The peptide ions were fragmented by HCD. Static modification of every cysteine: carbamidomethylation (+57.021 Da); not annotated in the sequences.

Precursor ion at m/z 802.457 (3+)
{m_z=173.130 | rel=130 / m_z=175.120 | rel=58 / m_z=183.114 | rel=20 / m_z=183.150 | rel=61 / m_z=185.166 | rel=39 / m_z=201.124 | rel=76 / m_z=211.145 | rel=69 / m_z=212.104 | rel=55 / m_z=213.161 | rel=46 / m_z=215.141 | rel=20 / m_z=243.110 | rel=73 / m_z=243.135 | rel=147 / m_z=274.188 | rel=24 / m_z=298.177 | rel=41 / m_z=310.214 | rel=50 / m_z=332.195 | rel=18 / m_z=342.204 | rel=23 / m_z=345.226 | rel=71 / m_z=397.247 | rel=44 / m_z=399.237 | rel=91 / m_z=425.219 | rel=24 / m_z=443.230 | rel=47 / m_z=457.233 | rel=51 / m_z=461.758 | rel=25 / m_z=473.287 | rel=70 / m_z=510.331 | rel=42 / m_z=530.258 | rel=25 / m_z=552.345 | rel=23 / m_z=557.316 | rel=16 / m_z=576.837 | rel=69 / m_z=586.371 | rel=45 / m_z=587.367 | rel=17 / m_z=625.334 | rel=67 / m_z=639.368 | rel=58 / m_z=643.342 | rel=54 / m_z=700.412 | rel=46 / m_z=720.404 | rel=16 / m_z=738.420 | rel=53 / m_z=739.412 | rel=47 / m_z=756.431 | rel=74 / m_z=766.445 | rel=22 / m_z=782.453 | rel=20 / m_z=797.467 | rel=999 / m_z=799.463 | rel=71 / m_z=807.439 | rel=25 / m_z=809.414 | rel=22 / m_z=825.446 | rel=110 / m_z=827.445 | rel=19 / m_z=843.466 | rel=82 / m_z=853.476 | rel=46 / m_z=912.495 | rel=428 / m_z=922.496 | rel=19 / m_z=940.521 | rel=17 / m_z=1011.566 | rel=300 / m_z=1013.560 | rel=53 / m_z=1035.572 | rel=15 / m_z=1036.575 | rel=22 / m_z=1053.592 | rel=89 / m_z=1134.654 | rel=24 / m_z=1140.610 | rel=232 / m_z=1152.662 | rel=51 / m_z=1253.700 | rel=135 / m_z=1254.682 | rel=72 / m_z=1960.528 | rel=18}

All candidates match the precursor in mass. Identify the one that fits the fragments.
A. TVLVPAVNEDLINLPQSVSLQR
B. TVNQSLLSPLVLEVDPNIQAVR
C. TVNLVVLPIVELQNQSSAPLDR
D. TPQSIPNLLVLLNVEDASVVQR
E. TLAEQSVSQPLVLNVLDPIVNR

Option B. b and y ions matched in the spectrum: 4 for A, 21 for B, 3 for C, 2 for D and 4 for E.

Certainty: 0.99
Fragment ions: 173.13 -> a2; 175.12 -> y1; 183.11 -> b2-H2O; 183.15 -> PL-CO internal; 185.17 -> LV-CO internal; 201.12 -> b2; 211.15 -> PL internal; 212.10 -> PN internal; 213.16 -> LV internal; 215.14 -> LE-CO internal; 243.11 -> NQ internal; 243.14 -> LE internal; 274.19 -> y2; 298.18 -> LSP internal; 310.21 -> PLV internal; 342.20 -> VLE internal; 345.23 -> y3; 397.25 -> SPLV internal; 399.24 -> y7^2+; 425.22 -> b4-H2O; 443.23 -> b4; 457.23 -> LEVD internal; 473.29 -> y4; 530.26 -> b5; 552.35 -> PLVLE internal; 586.37 -> y5; 625.33 -> b6-H2O; 643.34 -> b6; 700.41 -> y6; 738.42 -> b7-H2O; 739.41 -> b7-NH3; 756.43 -> b7; 797.47 -> y7; 825.45 -> b8-H2O; 843.47 -> b8; 912.50 -> y8; 922.50 -> b9-H2O; 940.52 -> b9; 1011.57 -> y9; 1036.58 -> b10-NH3; 1053.59 -> b10; 1134.65 -> b11-H2O; 1140.61 -> y10; 1152.66 -> b11; 1253.70 -> y11